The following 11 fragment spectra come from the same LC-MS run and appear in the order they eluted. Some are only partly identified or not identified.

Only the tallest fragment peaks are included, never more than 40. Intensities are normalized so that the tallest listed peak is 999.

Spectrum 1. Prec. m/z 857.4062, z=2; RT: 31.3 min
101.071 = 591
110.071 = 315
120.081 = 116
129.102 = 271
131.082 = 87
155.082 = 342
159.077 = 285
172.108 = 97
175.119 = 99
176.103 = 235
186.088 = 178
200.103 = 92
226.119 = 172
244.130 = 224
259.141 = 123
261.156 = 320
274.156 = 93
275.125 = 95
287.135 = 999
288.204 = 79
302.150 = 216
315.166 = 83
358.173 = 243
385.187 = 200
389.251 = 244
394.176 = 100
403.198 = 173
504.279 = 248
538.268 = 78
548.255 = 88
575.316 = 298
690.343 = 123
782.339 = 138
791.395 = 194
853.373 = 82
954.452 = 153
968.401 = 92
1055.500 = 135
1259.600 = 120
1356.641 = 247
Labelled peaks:
ion	m/z
y_2	261.16
y_3	389.25
y_4	504.28
y_5	575.32
y_6	690.34
y_7	791.40
y_8	954.45
y_9	1055.50
y_11	1259.60
y_12	1356.64
b_2	159.08
b_3	287.14
b_4	358.17
y_1-H2O	129.10
y_2-NH3	244.13
a_2	131.08
a_3	259.14
int PG	155.08
int QA-CO	172.11
int GQ	186.09
int QA	200.10
int APG	226.12
int PGF	302.15
int AN(deam)K	315.17
int PGFT	403.20
imm Q	101.07
imm F	120.08
Ranking:
1. TGQAPGFTYTDAN(deam)KNK	confident, 98%
Monoisotopic mass: 1712.8006 Da; Mass error: -1.6 ppm; Cleavages seen: 12 of 15; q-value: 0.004; Taxon: Equus caballus; Order not shown by the fragments: T1-G2, G6-F7, N15-K16

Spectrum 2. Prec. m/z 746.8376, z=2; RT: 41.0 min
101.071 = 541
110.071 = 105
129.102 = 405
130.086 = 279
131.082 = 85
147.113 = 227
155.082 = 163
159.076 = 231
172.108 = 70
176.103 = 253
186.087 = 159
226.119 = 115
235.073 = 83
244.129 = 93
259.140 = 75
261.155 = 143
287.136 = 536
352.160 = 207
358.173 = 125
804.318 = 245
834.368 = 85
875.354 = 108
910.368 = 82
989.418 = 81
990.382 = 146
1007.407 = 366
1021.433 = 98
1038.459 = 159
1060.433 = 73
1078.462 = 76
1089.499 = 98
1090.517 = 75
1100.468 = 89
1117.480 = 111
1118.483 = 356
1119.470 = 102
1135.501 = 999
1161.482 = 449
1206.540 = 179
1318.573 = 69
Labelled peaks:
ion	m/z
y_1	147.11
y_2	261.16
y_7	834.37
y_9	1038.46
y_10	1135.50
y_11	1206.54
b_2	159.08
b_3	287.14
b_4	358.17
b_11	1161.48
y_1-H2O	129.10
y_1-NH3	130.09
y_2-NH3	244.13
y_9-NH3	1021.43
y_10-NH3	1118.48
a_2	131.08
a_3	259.14
int PG	155.08
int GQ	186.09
int APG	226.12
imm Q	101.07
Ranking:
1. TGQAPGFTYTDANK and a sodium ion in place of a proton (+21.982 Da), position not fixed by the fragments	fairly confident, 90%
Taxon: Equus caballus

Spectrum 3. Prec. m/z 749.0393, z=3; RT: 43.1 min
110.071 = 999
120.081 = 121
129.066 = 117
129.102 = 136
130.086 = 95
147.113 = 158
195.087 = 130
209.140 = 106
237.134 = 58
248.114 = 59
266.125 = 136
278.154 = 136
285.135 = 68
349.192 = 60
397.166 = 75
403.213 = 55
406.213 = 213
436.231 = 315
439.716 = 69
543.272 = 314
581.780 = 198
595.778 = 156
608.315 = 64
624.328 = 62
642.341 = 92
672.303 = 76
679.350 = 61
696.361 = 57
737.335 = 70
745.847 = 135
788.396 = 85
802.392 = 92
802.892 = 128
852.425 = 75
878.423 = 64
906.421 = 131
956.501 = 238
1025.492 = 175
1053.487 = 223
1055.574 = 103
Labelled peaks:
ion	m/z
y_1	147.11
y_2	278.15
y_3	349.19
y_4	406.21
y_5	543.27
y_6	642.34
y_9	956.50
y_10	1055.57
b_2	129.07
b_7	672.30
b_9	906.42
b_10	1053.49
b_11++	595.78
b_14++	745.85
b_15++	802.39
y_1-H2O	129.10
y_1-NH3	130.09
b_14-NH3++	737.34
a_9	878.42
a_10	1025.49
int HG	195.09
int HV-CO	209.14
int HV	237.13
int HGA	266.13
int HF	285.14
int HGAM	397.17
imm H	110.07
imm F	120.08
b_15++ M+1	802.89
Ranking:
1. AGNN(deam)GTRPHFHVSNLVHGAMK	leaning, 75%
2. AGN(deam)NGTRPHFHVSNLVHGAMK	doubtful, 20%
These differ only in where the modification sits.
Taxon: Haloferax volcanii

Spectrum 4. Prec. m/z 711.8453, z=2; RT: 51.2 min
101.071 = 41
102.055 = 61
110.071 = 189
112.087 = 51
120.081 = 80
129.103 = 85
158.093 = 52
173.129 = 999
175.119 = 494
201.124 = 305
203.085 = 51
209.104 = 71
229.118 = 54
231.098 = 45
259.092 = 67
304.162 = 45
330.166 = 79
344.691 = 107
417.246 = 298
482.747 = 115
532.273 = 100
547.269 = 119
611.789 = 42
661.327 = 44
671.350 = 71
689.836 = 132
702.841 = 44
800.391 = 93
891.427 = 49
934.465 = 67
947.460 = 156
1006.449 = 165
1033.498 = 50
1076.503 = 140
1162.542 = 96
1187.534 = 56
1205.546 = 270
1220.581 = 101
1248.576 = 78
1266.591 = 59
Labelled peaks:
ion	m/z
y_1	175.12
y_2	304.16
y_3	417.25
y_4	532.27
y_5++	344.69
y_7++	482.75
y_8++	547.27
y_9++	611.79
y_10++	661.33
b_2	201.12
b_3	330.17
b_7	891.43
b_8	1006.45
b_10	1248.58
y_1-NH3	158.09
y_5-NH3	671.35
y_6-NH3	800.39
y_7-NH3	947.46
y_8-NH3	1076.50
y_9-NH3	1205.55
a_2	173.13
a_10	1220.58
p-H2O++	702.84
int VE	229.12
int EE-CO	231.10
int EE	259.09
imm E	102.06
imm R-NH3	112.09
imm F	120.08
Ranking:
1. TVEEFERDLER	confident, 99%
Monoisotopic mass: 1421.6787 Da; Mass error: -1.8 ppm; Cleavages seen: 9 of 10; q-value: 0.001; Order not shown by the fragments: F5-E6

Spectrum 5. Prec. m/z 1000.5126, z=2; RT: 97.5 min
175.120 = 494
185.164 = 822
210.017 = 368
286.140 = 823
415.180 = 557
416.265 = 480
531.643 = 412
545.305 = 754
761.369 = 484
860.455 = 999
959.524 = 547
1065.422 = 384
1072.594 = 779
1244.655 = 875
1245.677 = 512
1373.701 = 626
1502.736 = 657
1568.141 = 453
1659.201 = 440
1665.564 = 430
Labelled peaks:
ion	m/z
y_1	175.12
y_4	416.27
y_5	545.31
y_7	761.37
y_8	860.46
y_9	959.52
y_10	1072.59
y_12	1244.66
y_13	1373.70
y_14	1502.74
a_2	185.16
int LN(deam)G	286.14
Ranking:
1. VLN(deam)GIEEGDLVVTDEAGIR	fairly confident, 90%
Monoisotopic mass: 1999.0110 Da; Mass error: -0.2 ppm; Cleavages seen: 10 of 18; Order not shown by the fragments: V1-I5, G8-D9, T13-D14, A16-I18

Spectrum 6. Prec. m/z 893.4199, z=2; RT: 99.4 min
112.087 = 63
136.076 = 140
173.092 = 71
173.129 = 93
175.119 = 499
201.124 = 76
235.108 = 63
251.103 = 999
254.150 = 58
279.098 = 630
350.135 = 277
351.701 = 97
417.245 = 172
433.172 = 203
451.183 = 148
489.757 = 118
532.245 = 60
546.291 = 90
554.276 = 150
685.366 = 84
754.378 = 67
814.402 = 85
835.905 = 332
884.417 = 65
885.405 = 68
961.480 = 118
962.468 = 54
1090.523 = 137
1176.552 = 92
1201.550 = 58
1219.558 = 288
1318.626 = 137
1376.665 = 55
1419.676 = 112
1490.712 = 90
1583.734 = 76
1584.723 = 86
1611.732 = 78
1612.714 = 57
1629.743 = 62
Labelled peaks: no ion series assigned
Ranking: no confident match

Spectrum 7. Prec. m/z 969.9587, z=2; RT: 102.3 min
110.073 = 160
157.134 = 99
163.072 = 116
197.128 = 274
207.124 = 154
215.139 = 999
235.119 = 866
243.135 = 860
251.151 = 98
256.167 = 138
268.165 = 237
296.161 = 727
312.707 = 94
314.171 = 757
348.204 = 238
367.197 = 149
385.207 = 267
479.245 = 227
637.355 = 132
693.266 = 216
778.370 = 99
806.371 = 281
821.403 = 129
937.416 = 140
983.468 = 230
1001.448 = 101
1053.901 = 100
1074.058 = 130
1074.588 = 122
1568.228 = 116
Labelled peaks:
ion	m/z
y_2	163.07
y_10	983.47
b_2	243.14
b_3	314.17
b_4	385.21
b_3-H2O	296.16
b_4-H2O	367.20
a_2	215.14
int PH-CO	207.12
int PH	235.12
int HL	251.15
int LAA	256.17
int PHL	348.20
int PHLM	479.25
imm H	110.07
Ranking:
1. ELAAIDDVEPHLMVDGASG	fairly confident, 90%
Monoisotopic mass: 1937.9041 Da; Mass error: -0.6 ppm; Cleavages seen: 5 of 18; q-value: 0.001; Order not shown by the fragments: E1-L2, I5-E9, P10-A17, S18-G19

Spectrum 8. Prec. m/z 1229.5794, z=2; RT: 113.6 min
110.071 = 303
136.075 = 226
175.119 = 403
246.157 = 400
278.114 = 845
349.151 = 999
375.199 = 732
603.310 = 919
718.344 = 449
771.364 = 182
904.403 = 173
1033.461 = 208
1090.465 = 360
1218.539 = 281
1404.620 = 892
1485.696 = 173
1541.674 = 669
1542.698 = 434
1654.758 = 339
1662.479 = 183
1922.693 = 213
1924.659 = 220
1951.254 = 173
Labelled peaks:
ion	m/z
y_1	175.12
y_2	246.16
y_3	375.20
y_5	603.31
y_6	718.34
y_8	904.40
y_10	1090.47
y_13	1404.62
y_14	1541.67
y_15	1654.76
b_2	278.11
b_3	349.15
imm H	110.07
imm Y	136.08
Ranking:
1. YNALQDVLHSVQGEADDLDEAR	confident, 99%
Monoisotopic mass: 2457.1408 Da; Mass error: +1.4 ppm; Cleavages seen: 12 of 21; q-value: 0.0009; Order not shown by the fragments: Y1-N2, L4-V7, S10-Q12, G13-E14, A15-D16, L18-D19

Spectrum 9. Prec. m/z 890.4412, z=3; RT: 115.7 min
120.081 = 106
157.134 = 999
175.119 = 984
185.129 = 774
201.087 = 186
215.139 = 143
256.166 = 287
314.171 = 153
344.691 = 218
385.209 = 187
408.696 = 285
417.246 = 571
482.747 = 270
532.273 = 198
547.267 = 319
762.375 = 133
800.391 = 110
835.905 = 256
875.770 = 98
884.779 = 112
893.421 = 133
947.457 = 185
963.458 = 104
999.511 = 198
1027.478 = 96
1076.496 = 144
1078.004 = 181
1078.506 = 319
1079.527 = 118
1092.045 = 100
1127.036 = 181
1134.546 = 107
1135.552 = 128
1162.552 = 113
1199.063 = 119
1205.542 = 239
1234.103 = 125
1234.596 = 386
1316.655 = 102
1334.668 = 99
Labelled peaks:
ion	m/z
y_1	175.12
y_3	417.25
y_4	532.27
y_5++	344.69
y_7++	482.75
y_8++	547.27
y_13++	835.91
y_14++	893.42
b_2	185.13
b_3	256.17
b_4	385.21
b_9	999.51
b_12	1334.67
b_19++	1127.04
y_6-NH3	800.39
y_7-NH3	947.46
y_8-NH3	1076.50
y_16-NH3++	1027.48
y_17-NH3++	1078.00
y_18-NH3++	1134.55
y_19-NH3++	1199.06
y_20-H2O++	1234.10
b_12-H2O	1316.66
a_2	157.13
int AE	201.09
int LT	215.14
int LAE	314.17
imm F	120.08
y_17-NH3++ M+1	1078.51
Ranking:
1. ALAELTERDYATVE(me)EFERDLER	leaning, 75%
2. ALAELTERDYATVEE(me)FERDLER	doubtful, 5%
These differ only in where the modification sits.

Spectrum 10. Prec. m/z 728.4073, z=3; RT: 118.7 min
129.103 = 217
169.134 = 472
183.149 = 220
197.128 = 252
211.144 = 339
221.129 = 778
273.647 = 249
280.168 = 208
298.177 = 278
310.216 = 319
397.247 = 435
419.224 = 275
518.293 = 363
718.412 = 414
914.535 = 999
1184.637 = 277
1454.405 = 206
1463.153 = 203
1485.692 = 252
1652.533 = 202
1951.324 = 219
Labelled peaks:
ion	m/z
y_5	419.22
y_6	518.29
y_8	718.41
y_10	914.54
y_1-H2O	129.10
a_2	221.13
int PVT-H2O	280.17
int PVT	298.18
int VPVT	397.25
Ranking:
1. TFPLVAAANEVGVPVTVVGSGAK	tentative, 60%

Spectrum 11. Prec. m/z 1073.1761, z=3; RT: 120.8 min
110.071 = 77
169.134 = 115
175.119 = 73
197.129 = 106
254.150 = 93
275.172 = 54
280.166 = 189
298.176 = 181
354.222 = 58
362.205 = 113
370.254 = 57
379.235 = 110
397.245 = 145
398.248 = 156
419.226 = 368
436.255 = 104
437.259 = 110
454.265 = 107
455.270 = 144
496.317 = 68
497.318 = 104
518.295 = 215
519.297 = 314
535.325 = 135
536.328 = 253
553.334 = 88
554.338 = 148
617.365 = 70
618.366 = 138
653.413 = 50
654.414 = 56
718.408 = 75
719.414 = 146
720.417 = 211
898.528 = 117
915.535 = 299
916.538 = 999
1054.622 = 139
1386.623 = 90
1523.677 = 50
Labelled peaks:
ion	m/z
y_1	175.12
y_13	1386.62
y_14	1523.68
imm H	110.07
Ranking:
1. ANPSHASLYNALQDVLHSVQGEAD(-h2o)DLDEAR	doubtful, 10%
2. ANPSHASLYNALQDVLHSVQGEADD(-h2o)LDEAR	doubtful, 10%
3. ANPSHASLYNALQDVLHSVQGEADDLD(-h2o)EAR	doubtful, 10%
These differ only in where the modification sits.

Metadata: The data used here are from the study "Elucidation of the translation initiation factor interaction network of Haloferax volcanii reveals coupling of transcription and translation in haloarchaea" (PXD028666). Sample organism: Haloferax volcanii. The study maps the protein-protein interaction network of archaeal translation initiation factors and RNA polymerase subunits in Haloferax volcanii. N-terminally His6-tagged baits were overproduced in deletion or wild-type strains, affinity isolated under high salt, and co-isolated proteins identified by LC-MS/MS, with DHFR-overproducing and empty-vector strains as negative controls, in three biological replicates. Recorded for this sample: material: cytoplasmic extract, nickel affinity eluate; extract: His6-tag co-affinity isolation, tryptic digest. Proteins were subjected to digestion with trypsin. The instrument in this experiment was LTQ Orbitrap Velos; ions were fragmented by HCD.